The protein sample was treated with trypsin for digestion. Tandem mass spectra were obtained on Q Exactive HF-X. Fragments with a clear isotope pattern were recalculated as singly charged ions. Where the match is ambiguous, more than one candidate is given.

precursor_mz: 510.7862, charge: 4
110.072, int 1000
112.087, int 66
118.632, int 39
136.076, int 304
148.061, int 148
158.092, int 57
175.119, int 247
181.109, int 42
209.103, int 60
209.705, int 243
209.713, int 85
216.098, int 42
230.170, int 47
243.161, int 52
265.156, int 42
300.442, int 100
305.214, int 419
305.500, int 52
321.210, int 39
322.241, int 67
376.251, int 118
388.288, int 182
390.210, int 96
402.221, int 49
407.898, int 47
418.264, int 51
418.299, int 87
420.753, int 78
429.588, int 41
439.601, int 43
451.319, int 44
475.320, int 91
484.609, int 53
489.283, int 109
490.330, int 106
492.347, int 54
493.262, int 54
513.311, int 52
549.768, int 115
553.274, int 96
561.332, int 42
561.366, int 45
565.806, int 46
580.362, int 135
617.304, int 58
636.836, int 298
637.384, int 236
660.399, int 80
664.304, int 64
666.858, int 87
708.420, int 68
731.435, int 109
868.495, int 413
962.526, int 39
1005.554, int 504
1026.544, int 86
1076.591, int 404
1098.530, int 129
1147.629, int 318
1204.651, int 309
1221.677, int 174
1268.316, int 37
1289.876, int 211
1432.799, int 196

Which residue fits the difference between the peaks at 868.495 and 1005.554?
It works out to 137.059, which fits histidine (H) (residue mass 137.059).

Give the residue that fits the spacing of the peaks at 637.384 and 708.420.
Delta = 71.036; match: alanine (A) (residue mass 71.037).

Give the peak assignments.
110.072 (Imm-H) | 148.061 (y_1) | 181.109 (int AH-CO) | 209.103 (int AH) | 305.214 (intact tag) | 402.221 (b_10+++) | 418.299 (b_1) | 475.320 (b_2) | 490.330 (int GK[TMTpro]) | 561.366 (int AGK[TMTpro]) | 565.806 (b_9-NH3++) | 580.362 (y_2) | 637.384 (y_3) | 660.399 (b_4) | 666.858 (b_11++) | 708.420 (y_4) | 731.435 (b_5) | 868.495 (b_6) | 1005.554 (b_7) | 1076.591 (b_8) | 1147.629 (b_9) | 1204.651 (b_10)

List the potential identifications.
[TMTpro]-LGQGAHHAAGQAGK[TMTpro]E
Est. probability: 99%